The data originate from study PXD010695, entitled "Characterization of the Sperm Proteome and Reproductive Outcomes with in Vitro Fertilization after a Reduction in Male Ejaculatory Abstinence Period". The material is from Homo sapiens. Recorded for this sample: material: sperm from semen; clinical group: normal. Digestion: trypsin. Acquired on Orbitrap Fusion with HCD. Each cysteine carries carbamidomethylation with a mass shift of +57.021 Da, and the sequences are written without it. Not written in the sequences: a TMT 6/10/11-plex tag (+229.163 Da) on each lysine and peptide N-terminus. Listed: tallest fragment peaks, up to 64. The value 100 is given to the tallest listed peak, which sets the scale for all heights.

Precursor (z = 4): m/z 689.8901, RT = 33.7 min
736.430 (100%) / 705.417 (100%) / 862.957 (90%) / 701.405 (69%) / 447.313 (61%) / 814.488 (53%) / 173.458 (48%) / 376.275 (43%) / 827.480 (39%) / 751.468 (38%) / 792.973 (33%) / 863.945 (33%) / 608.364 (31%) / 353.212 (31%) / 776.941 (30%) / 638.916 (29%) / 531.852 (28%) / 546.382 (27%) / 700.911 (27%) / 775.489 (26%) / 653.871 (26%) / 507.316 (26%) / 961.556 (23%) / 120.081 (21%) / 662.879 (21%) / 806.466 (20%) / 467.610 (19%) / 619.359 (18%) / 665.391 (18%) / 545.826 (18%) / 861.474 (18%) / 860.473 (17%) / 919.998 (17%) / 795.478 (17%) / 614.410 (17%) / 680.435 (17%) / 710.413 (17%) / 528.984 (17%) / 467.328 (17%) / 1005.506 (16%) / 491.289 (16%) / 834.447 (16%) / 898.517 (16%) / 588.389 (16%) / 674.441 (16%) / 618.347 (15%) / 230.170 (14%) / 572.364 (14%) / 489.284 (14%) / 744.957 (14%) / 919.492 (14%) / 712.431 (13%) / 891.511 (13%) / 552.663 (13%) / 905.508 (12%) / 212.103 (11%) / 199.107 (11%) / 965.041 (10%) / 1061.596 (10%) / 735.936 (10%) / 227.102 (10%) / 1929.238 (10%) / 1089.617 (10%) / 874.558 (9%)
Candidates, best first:
1. GITLHPELFSIDN[Deamidated]GLLTPTMK (prob. 95%)
Mods: deamidation on N13 | Monoisotopic mass: 2755.5236 Da | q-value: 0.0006 | Organism: Homo sapiens | Precursor neutral mass: 2755.531 Da | Residues whose order the peaks leave open: G1-L4, P6-E7, I11-D12
Annotated peaks:
y1: 376.275
y2: 507.316
y3: 608.364
y4: 705.417
y4++: 353.212
y5: 806.466
b4: 614.410
b5: 751.468
b7++: 489.284
b8++: 545.826
b9++: 619.359
b10++: 662.879
b12++: 776.941
b13++: 834.447
b14++: 862.957
b15++: 919.492
b10-H2O++: 653.871
b11-H2O++: 710.413
imm F: 120.081
cleaved tag: 230.170
b15++ M+1: 919.998